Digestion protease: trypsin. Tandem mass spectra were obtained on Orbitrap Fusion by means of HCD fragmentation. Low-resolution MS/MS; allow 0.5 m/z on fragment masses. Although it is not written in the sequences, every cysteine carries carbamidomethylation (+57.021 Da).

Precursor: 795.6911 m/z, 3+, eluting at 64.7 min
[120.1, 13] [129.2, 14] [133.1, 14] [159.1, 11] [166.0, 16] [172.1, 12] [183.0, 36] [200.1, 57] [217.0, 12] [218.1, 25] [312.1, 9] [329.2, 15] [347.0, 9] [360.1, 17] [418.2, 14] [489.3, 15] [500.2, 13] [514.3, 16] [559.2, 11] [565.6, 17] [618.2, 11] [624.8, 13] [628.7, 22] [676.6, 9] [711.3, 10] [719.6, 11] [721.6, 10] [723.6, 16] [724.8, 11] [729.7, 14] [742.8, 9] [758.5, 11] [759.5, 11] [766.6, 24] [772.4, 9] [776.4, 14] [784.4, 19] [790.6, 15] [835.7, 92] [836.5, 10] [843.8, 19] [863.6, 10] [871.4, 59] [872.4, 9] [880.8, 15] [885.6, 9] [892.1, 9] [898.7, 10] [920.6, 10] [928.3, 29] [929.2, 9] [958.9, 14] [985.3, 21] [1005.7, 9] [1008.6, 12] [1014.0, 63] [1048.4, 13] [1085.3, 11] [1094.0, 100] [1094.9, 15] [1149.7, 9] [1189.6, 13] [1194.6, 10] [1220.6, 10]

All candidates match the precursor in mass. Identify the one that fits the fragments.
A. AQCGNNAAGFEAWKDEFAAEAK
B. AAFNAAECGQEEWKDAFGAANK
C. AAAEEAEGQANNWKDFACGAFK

Option A, AQCGNNAAGFEAWKDEFAAEAK. b and y ions matched to peaks: 13 for A, 5 for B and 3 for C.

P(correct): 99%
Peak annotations:
imm. F: 120.1
imm. W: 159.1
a2: 172.1
b2-NH3: 183.0
b2: 200.1
y2: 218.1
y3-H2O: 329.2
b3: 360.1
y4: 418.2
y5: 489.3
y15++: 835.7
y16++: 871.4
y17++: 928.3
y9: 1008.6
y10: 1194.6